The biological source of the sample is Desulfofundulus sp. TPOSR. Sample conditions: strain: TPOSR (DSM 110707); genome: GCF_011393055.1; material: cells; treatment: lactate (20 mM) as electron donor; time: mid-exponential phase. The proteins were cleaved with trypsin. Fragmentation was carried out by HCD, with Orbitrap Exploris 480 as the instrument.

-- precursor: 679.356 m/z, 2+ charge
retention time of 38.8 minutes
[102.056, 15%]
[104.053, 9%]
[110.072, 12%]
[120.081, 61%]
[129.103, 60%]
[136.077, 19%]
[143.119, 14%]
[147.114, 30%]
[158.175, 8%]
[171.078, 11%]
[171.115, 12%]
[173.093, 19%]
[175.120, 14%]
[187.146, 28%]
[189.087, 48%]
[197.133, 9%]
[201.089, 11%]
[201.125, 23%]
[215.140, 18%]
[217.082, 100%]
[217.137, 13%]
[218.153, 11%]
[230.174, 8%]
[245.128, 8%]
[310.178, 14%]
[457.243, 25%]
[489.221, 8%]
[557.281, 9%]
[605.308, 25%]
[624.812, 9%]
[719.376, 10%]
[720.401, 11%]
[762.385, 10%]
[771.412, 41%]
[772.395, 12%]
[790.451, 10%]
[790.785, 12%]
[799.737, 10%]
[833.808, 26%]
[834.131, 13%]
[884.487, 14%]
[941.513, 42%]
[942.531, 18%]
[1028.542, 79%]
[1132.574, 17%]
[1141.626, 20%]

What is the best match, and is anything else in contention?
{"SELSGLSNLFYK": 0.99}

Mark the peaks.
y(1): 147.114
y(2): 310.178
y(3): 457.243
y(6): 771.412
y(7): 884.487
y(8): 941.513
y(9): 1028.542
y(10): 1141.626
b(2): 217.082
y(1)-H2O: 129.103
a(2): 189.087
GL-CO internal: 143.119
GL internal: 171.115
LS internal: 201.125
E immonium: 102.056
F immonium: 120.081
Y immonium: 136.077

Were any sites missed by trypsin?
None were missed.